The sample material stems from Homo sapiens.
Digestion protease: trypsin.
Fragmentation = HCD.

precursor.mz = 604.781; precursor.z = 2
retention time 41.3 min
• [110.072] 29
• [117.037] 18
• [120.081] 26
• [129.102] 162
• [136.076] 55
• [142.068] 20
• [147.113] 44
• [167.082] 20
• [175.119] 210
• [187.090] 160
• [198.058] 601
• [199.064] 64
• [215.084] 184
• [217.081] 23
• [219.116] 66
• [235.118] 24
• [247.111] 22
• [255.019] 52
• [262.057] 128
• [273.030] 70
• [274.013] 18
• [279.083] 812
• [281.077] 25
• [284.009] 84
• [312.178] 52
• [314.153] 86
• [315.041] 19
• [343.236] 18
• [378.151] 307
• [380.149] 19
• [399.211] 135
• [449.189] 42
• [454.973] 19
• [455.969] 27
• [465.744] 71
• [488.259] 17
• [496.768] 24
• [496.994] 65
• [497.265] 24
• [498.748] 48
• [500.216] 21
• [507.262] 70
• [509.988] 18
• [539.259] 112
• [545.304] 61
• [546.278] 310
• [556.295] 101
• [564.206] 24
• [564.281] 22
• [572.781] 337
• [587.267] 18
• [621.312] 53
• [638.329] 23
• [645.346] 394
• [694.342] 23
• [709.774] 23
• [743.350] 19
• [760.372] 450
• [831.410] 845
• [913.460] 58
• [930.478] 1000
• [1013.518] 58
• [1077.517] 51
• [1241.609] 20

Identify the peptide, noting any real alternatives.
MM[+15.9949]VADVFSHR
Chance of being right: 0.99

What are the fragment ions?
110.072	immonium H
120.081	immonium F
175.119	y1
215.084	b2-CH4SO
219.116	M[+15.9949]V-CO internal
247.111	M[+15.9949]V internal
279.083	b2
312.178	y2
314.153	b3-CH4SO
378.151	b3
399.211	y3
449.189	b4
465.744	y8²⁺
500.216	b5-CH4SO
507.262	y9-CH4SO²⁺
539.259	y9²⁺
546.278	y4
572.781	prec-CH4SO²⁺
645.346	y5
743.350	y6-NH3
760.372	y6
831.410	y7
913.460	y8-NH3
930.478	y8
1013.518	y9-CH4SO
1077.517	y9

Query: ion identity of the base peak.
The peak at m/z 930.478 belongs to y8, i.e. the last 8 residues (VADVFSHR), charge 1+.